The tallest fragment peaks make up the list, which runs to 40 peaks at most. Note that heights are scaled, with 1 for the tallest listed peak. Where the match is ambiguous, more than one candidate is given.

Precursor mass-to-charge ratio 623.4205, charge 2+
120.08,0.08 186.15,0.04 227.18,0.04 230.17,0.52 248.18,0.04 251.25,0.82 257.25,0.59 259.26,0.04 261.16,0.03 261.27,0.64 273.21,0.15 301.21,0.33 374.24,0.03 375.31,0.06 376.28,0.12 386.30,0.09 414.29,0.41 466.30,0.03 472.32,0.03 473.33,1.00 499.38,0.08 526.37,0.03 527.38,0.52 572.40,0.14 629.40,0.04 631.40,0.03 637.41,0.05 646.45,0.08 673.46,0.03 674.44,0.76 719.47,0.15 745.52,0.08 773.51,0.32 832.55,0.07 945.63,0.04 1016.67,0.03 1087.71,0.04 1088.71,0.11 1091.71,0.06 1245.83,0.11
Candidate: [+229.1629]-ALLFVPK[+229.1629] (confidence 99%)
Formula: C56[13C]8H106N10[15N]2O12
Backbone bonds with an ion: 6 of 6
Precursor neutral mass: 1244.826 Da
Stretches of unproven order: none
Assigned peaks:
| m/z | ion |
|---|---|
| 120.08 | imm. F |
| 227.18 | internal LL |
| 230.17 | intact tag |
| 261.16 | internal LF |
| 273.21 | a1 |
| 301.21 | b1 |
| 374.24 | internal LLF |
| 376.28 | y1 |
| 386.30 | a2 |
| 414.29 | b2 |
| 473.33 | y2 |
| 499.38 | a3 |
| 527.38 | b3 |
| 572.40 | y3 |
| 646.45 | a4 |
| 674.44 | b4 |
| 719.47 | y4 |
| 745.52 | a5 |
| 773.51 | b5 |
| 832.55 | y5 |
| 945.63 | y6 |
| 1245.83 | p |

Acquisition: In terms of species, the sample is from Mytilus galloprovincialis. Experimental condition: run type: fraction series; material: gills; mixed conditions: control, solvent control (acetone) and TDCPP 10 µg/L at 7 and 28 days; extract: high pH reversed-phase peptide fraction; fraction: fraction 8. Cleaved with trypsin. Instrument = LTQ Orbitrap Elite.